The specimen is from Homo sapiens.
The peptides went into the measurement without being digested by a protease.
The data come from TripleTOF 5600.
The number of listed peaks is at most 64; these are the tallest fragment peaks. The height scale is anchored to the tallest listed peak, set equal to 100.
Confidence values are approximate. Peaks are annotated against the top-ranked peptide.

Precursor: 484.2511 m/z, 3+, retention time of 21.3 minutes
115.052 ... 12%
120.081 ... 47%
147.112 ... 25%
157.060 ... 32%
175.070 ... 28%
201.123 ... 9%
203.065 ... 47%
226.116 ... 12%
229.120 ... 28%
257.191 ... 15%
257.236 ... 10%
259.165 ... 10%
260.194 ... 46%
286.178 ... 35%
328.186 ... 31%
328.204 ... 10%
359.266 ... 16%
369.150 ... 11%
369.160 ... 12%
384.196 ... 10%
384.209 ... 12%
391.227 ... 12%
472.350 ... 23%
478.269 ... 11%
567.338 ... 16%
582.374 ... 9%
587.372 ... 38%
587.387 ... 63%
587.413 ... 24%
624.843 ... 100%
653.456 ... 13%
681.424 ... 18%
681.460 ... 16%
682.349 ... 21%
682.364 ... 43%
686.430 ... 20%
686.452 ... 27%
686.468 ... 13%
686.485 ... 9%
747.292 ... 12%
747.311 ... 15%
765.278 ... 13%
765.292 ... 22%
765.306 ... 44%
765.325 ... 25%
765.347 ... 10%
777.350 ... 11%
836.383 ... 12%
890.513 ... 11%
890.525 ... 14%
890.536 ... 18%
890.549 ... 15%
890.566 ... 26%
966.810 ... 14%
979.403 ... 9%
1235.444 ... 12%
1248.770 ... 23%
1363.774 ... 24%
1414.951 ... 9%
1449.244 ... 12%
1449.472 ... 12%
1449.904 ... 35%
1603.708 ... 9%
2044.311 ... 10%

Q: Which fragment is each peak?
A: 147.112 = y1, 260.194 = y2, 359.266 = y3, 472.350 = y4, 587.372 = y5, 686.452 = y6, 890.536 = y8, 567.338 = y10 2+, 624.843 = y11 2+, 682.364 = y12 2+, 203.065 = b2, 765.306 = b7, 979.403 = b9, 747.292 = b7-H2O, 175.070 = a2, 328.186 = int. VDL, 120.081 = immonium F

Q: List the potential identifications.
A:
#1 SDDDKGFVDLVIK: 0.99

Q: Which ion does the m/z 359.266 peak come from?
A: m/z 359.266 corresponds to y3, i.e. the last 3 residues (VIK), charge 1+.

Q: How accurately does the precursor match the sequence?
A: A theoretical m/z of 484.2523 puts the error at -2.5 ppm.